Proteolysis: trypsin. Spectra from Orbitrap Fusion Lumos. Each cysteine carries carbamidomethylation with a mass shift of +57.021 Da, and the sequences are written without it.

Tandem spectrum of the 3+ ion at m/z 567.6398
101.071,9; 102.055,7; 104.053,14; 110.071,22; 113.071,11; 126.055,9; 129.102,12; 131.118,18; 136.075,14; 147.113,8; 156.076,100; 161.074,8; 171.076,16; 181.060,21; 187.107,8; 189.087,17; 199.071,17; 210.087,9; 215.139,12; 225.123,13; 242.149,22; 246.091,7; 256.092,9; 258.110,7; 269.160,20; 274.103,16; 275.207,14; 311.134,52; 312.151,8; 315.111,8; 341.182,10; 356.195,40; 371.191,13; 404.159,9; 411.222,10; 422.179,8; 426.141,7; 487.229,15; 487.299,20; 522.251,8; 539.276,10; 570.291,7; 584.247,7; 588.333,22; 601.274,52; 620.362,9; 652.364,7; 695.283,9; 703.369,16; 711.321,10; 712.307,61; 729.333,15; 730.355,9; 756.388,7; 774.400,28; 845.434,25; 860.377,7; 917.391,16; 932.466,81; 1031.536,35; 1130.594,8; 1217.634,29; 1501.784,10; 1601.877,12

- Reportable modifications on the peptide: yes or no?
  The answer is no.

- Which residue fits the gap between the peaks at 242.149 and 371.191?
  That is a gap of 129.042, so it matches glutamate (E) (residue mass 129.043).

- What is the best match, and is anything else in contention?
  LQEISVVSAADTPDKK - confident, 99%

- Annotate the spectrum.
  m/z 932.47: y9
m/z 1031.54: y10
m/z 1217.63: y12
m/z 774.40: y7
m/z 845.43: y8
m/z 242.15: b2
m/z 588.33: y5
m/z 275.21: y2
m/z 371.19: b3
m/z 225.12: b2-17
m/z 129.10: y1-18
m/z 341.18: int. PDK
m/z 101.07: imm Q
m/z 187.11: y3-17^2
m/z 147.11: y1
m/z 1130.59: y11
m/z 102.06: imm E
m/z 756.39: y7-18
m/z 652.36: b6-18

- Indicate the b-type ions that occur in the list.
  b2 and b3.

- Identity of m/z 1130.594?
  Ion y11 is the peak at m/z 1130.594: the last 11 residues (VVSAADTPDKK), charge 1+.

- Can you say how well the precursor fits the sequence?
  m/z calculated: 567.6404. Resulting error: -1.0 ppm.